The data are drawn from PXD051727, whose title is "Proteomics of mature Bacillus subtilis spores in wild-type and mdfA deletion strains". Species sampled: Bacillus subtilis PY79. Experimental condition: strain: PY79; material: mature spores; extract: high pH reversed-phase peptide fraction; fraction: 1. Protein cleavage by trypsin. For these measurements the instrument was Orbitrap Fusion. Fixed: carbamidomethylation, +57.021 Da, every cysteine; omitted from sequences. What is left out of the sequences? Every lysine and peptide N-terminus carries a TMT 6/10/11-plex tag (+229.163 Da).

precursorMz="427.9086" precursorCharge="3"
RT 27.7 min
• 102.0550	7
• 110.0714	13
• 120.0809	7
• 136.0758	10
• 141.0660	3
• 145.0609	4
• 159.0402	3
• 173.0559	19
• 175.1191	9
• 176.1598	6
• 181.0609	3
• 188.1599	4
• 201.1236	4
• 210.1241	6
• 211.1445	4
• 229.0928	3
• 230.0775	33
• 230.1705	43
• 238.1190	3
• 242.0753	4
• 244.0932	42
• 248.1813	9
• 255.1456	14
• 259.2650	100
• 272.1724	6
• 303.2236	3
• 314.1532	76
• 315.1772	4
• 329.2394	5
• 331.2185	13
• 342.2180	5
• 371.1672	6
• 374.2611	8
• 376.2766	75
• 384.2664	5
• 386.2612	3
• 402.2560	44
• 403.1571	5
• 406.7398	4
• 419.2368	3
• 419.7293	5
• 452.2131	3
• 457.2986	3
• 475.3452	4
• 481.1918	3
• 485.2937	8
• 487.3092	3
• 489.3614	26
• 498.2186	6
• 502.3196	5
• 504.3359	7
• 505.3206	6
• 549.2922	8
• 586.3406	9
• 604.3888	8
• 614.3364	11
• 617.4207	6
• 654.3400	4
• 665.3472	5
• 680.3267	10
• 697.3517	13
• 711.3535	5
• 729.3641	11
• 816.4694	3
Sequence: TAM[Oxidation]EN[Deamidated]LK
Confidence in the match: 99%
Modifications: oxidation on M3 and deamidation on N5
Molecular formula: C49[13C]8H98N10[15N]2O18S
Precursor mass error: -0.9 ppm
Intensity explained: 34%
Cleavages seen: 6 of 6
Protein match: Uncharacterized spore protein YtfJ (ytfJ, O34806)
Protein's organism: Bacillus subtilis
Stretches of unproven order: none
Interpreted peaks: {"102.0550": "Imm-E", "230.1705": "cleaved tag", "303.2236": "a1", "331.2185": "b1", "374.2611": "a2", "376.2766": "y1", "402.2560": "b2", "485.2937": "b3-CH4SO", "489.3614": "y2", "549.2922": "b3", "604.3888": "y3", "614.3364": "b4-CH4SO", "729.3641": "b5-CH4SO", "816.4694": "y5-CH4SO"}